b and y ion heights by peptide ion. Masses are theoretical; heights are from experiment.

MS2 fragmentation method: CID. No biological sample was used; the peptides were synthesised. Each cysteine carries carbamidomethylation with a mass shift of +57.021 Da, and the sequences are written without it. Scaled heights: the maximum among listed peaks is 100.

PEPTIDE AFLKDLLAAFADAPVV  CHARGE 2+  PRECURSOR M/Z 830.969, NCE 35
314.207 (20) y3
332.197 (2) b3
385.245 (11) y4
460.292 (2) b4
472.284 (3) b9²⁺
500.271 (9) y5
571.309 (27) y6
575.319 (1) b5
581.337 (4) b11²⁺
665.374 (18) y13²⁺
674.369 (17) b13²⁺
688.403 (18) b6
718.377 (82) y7
721.916 (6) y14²⁺
722.895 (11) b14²⁺
772.430 (54) b15²⁺
789.414 (42) y8
795.451 (2) y15²⁺
801.487 (39) b7
860.451 (18) y9
872.524 (46) b8
943.561 (74) b9
973.535 (5) y10
1090.630 (100) b10
1161.667 (18) b11
1201.646 (3) y12
1276.694 (6) b12
1329.741 (1) y13
1347.731 (60) b13
1444.783 (8) b14
1543.852 (1) b15

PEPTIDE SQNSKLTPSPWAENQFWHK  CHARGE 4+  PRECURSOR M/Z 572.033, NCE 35
206.445 (1) y4³⁺
216.098 (8) b2
249.131 (1) y5³⁺
273.138 (1) b5²⁺
284.172 (1) y2
287.145 (1) y6³⁺
309.163 (1) y4²⁺
329.680 (1) b6²⁺
330.141 (2) b3
330.159 (2) y7³⁺
353.838 (3) y8³⁺
373.193 (1) y5²⁺
380.203 (16) b7²⁺
415.865 (1) y9³⁺
417.173 (2) b4
428.730 (1) b8²⁺
430.214 (4) y6²⁺
448.216 (20) y10³⁺
470.251 (2) y3
472.246 (4) b9²⁺
477.226 (1) y11³⁺
494.735 (1) y7²⁺
509.577 (55) y12³⁺
520.772 (1) b10²⁺
530.254 (2) y8²⁺
543.260 (5) y13³⁺
613.812 (1) b11²⁺
617.319 (2) y4
623.294 (5) y9²⁺
623.653 (5) y15³⁺
649.330 (2) b12²⁺
652.664 (6) y16³⁺
658.352 (4) b6
671.820 (41) y10²⁺
690.678 (62) y17³⁺
715.336 (7) y11²⁺
733.364 (1) y18³⁺
745.378 (1) y5
759.400 (16) b7
763.862 (100) y12²⁺
770.873 (1) b14²⁺
814.386 (4) y13²⁺
834.902 (1) b15²⁺
856.452 (1) b8
859.421 (1) y6
870.928 (2) y14²⁺
908.437 (1) b16²⁺
934.976 (1) y15²⁺
943.484 (3) b9
978.492 (1) y16²⁺
988.464 (1) y7
1001.476 (1) b17²⁺
1040.537 (1) b10
1059.501 (1) y8
1070.006 (1) b18²⁺
1226.616 (1) b11

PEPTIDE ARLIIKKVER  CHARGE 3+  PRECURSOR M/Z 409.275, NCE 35
171.118 (1) b3²⁺
175.119 (13) y1
202.119 (1) y3²⁺
228.146 (2) b2
266.166 (10) y4²⁺
284.202 (1) b5²⁺
304.162 (7) y2
330.214 (6) y5²⁺
341.230 (4) b3
348.250 (3) b6²⁺
386.756 (6) y6²⁺
403.230 (100) y3
412.297 (1) b7²⁺
443.298 (5) y7²⁺
454.314 (11) b4
461.832 (7) b8²⁺
499.840 (13) y8²⁺
526.353 (15) b9²⁺
531.325 (22) y4
567.398 (18) b5
577.890 (1) y9²⁺
659.420 (3) y5
695.493 (15) b6
772.504 (1) y6
823.588 (1) b7

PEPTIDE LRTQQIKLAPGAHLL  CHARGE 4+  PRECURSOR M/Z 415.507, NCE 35
132.102 (1) y1
135.600 (1) b2²⁺
186.124 (1) b3²⁺
227.145 (1) y4²⁺
245.186 (2) y2
250.153 (2) b4²⁺
270.192 (2) b2
304.182 (100) y6²⁺
307.196 (1) y9³⁺
314.182 (8) b5²⁺
327.878 (1) b8³⁺
339.700 (3) y7²⁺
344.890 (1) y10³⁺
351.557 (11) b9³⁺
370.724 (2) b6²⁺
371.240 (2) b3
382.245 (2) y3
383.908 (13) b10³⁺
387.577 (1) y11³⁺
396.242 (3) y8²⁺
402.915 (6) b11³⁺
426.594 (2) b12³⁺
430.263 (1) y12³⁺
434.772 (2) b7²⁺
453.282 (7) y4
460.290 (5) y9²⁺
463.945 (2) y13³⁺
472.281 (10) b13³⁺
491.314 (17) b8²⁺
499.299 (3) b4
509.975 (51) b14³⁺
510.303 (51) y5
515.979 (7) y14³⁺
516.832 (13) y10²⁺
526.832 (91) b9²⁺
580.861 (7) y11²⁺
603.870 (1) b11²⁺
607.356 (14) y6
627.357 (3) b5
639.388 (1) b12²⁺
644.890 (1) y12²⁺
678.393 (1) y7
707.917 (1) b13²⁺
740.441 (11) b6
764.460 (1) b14²⁺
773.465 (1) y14²⁺
791.477 (1) y8
868.536 (1) b7

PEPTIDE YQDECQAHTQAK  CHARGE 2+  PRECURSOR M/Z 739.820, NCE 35
218.150 (2) y2
292.129 (29) b2
328.180 (3) y6²⁺
346.208 (14) y3
407.156 (31) b3
447.256 (51) y4
472.224 (5) y8²⁺
536.199 (27) b4
567.219 (6) b9²⁺
584.315 (41) y5
594.259 (76) y10²⁺
631.249 (1) b10²⁺
655.352 (31) y6
658.288 (21) y11²⁺
666.767 (25) b11²⁺
696.229 (14) b5
783.411 (30) y7
824.288 (10) b6
895.325 (17) b7
943.441 (46) y8
1032.384 (64) b8
1072.484 (42) y9
1133.432 (17) b9
1187.511 (100) y10
1261.490 (30) b10
1315.570 (6) y11
1332.527 (30) b11

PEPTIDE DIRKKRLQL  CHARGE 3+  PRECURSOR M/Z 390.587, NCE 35
132.102 (25) y1
193.113 (1) b3²⁺
229.118 (4) b2
257.161 (4) b4²⁺
260.160 (23) y2
265.176 (1) y4²⁺
321.208 (5) b5²⁺
329.224 (10) y5²⁺
373.245 (100) y3
399.259 (4) b6²⁺
455.801 (13) b7²⁺
471.322 (49) y7²⁺
513.314 (14) b4
519.830 (59) b8²⁺
527.864 (5) y8²⁺
529.346 (46) y4
641.409 (1) b5
657.441 (1) y5
785.536 (1) y6
797.510 (1) b6
910.594 (1) b7

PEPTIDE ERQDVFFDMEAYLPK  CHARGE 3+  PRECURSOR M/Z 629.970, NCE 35
244.166 (44) y2
265.122 (1) b4²⁺
286.151 (2) b2
296.179 (1) y5²⁺
314.656 (2) b5²⁺
357.250 (43) y3
360.700 (1) y6²⁺
388.190 (7) b6²⁺
414.210 (2) b3
426.220 (9) y7²⁺
461.725 (16) b7²⁺
483.734 (8) y8²⁺
519.238 (32) b8²⁺
520.313 (46) y4
529.237 (19) b4
557.268 (34) y9²⁺
584.758 (38) b9²⁺
591.350 (49) y5
649.280 (30) b10²⁺
680.336 (1) y11²⁺
684.798 (52) b11²⁺
720.393 (51) y6
737.850 (1) y12²⁺
766.330 (100) b12²⁺
775.373 (35) b6
801.879 (2) y13²⁺
851.433 (26) y7
871.398 (6) b14²⁺
879.930 (1) y14²⁺
922.442 (11) b7
966.460 (32) y8
1037.469 (13) b8
1113.529 (11) y9
1168.509 (2) b9
1260.597 (2) y10
1297.552 (1) b10
1359.665 (1) y11
1368.589 (1) b11
1531.652 (1) b12

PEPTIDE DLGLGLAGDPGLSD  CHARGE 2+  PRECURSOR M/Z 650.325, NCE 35
221.077 (19) y2
229.118 (3) b2
286.140 (5) b3
334.161 (1) y3
391.182 (1) y4
399.224 (7) b4
456.245 (7) b5
488.235 (73) y5
569.329 (93) b6
603.262 (14) y6
640.366 (35) b7
660.284 (13) y7
697.388 (11) b8
731.321 (100) y8
812.415 (52) b9
844.405 (6) y9
901.426 (14) y10
909.468 (5) b10
966.489 (3) b11
1014.510 (5) y11
1071.532 (3) y12
1079.573 (45) b12
1166.605 (2) b13
1184.616 (1) y13

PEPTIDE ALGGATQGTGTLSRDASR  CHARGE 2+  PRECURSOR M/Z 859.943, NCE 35
242.150 (1) b3
262.151 (3) y2
299.171 (4) b4
333.188 (32) y3
370.208 (2) b5
448.215 (7) y4
471.256 (3) b6
560.789 (5) y11²⁺
599.315 (7) b7
604.316 (4) y5
636.339 (3) b14²⁺
656.336 (10) b8
675.342 (20) y13²⁺
691.348 (5) y6
693.852 (6) b15²⁺
710.861 (3) y14²⁺
729.371 (8) b16²⁺
739.371 (14) y15²⁺
767.882 (100) y16²⁺
772.887 (10) b17²⁺
804.432 (8) y7
814.405 (17) b10
824.424 (14) y17²⁺
905.480 (4) y8
915.453 (3) b11
1028.537 (2) b12
1063.549 (3) y10
1115.569 (2) b13
1120.571 (5) y11
1248.629 (1) y12
1271.670 (9) b14
1349.677 (1) y13
1386.697 (62) b15
1420.714 (1) y14
1457.734 (2) b16
1534.757 (1) y16
1544.766 (13) b17

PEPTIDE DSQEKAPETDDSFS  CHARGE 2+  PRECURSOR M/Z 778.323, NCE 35
253.118 (5) y2
331.125 (2) b3
340.150 (2) y3
443.201 (5) b8²⁺
455.177 (2) y4
460.167 (19) b4
493.725 (1) b9²⁺
551.238 (1) b10²⁺
570.204 (7) y5
588.262 (21) b5
608.752 (4) b11²⁺
613.265 (1) y11²⁺
652.268 (18) b12²⁺
659.299 (91) b6
671.252 (20) y6
677.294 (11) y12²⁺
720.810 (3) y13²⁺
725.802 (89) b13²⁺
756.352 (5) b7
800.294 (2) y7
885.395 (29) b8
897.347 (100) y8
968.384 (36) y9
986.443 (17) b9
1096.479 (13) y10
1101.469 (13) b10
1216.496 (11) b11
1225.522 (8) y11
1303.528 (17) b12
1450.597 (1) b13

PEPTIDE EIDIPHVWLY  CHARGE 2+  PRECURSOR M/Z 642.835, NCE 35
182.081 (2) y1
243.134 (12) b2
295.165 (10) y2
353.182 (1) b6²⁺
358.161 (4) b3
359.190 (1) y5²⁺
402.716 (1) b7²⁺
464.258 (4) y7²⁺
471.245 (7) b4
481.245 (8) y3
495.756 (11) b8²⁺
521.771 (6) y8²⁺
552.298 (100) b9²⁺
568.298 (4) b5
578.313 (2) y9²⁺
580.313 (2) y4
705.357 (1) b6
717.372 (1) y5
804.425 (10) b7
814.425 (44) y6
927.509 (4) y7
990.504 (10) b8
1042.536 (13) y8
1103.588 (16) b9
1155.620 (1) y9

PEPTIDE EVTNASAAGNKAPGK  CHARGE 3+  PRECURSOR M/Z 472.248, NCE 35
147.113 (1) y1
151.097 (1) y3²⁺
204.134 (1) y2
229.118 (4) b2
250.663 (2) y5²⁺
301.187 (5) y3
307.685 (3) y6²⁺
336.195 (10) y7²⁺
371.714 (9) y8²⁺
372.224 (10) y4
407.233 (21) y9²⁺
444.209 (4) b4
450.749 (100) y10²⁺
486.267 (91) y11²⁺
500.319 (1) y5
515.246 (2) b5
522.259 (2) b11²⁺
543.289 (77) y12²⁺
557.778 (1) b12²⁺
593.812 (59) y13²⁺
602.278 (7) b6
606.304 (3) b13²⁺
614.362 (2) y6
634.815 (2) b14²⁺
643.347 (9) y14²⁺
671.383 (2) y7
673.315 (2) b7
744.352 (1) b8
801.374 (2) b9
915.417 (1) b10
971.527 (1) y11
1043.512 (1) b11
1114.549 (1) b12

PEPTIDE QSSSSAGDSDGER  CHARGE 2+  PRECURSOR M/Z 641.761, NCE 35
304.162 (15) y2
361.183 (26) y3
368.149 (4) y7²⁺
390.162 (13) b4
447.183 (5) y9²⁺
476.210 (51) y4
477.194 (8) b5
534.215 (24) y11²⁺
548.231 (9) b6
563.242 (100) y5
577.731 (50) y12²⁺
605.253 (68) b7
678.269 (42) y6
720.279 (12) b8
735.290 (83) y7
806.328 (30) y8
807.312 (27) b9
893.360 (13) y9
922.338 (1) b10
980.392 (4) y10
1108.402 (6) b12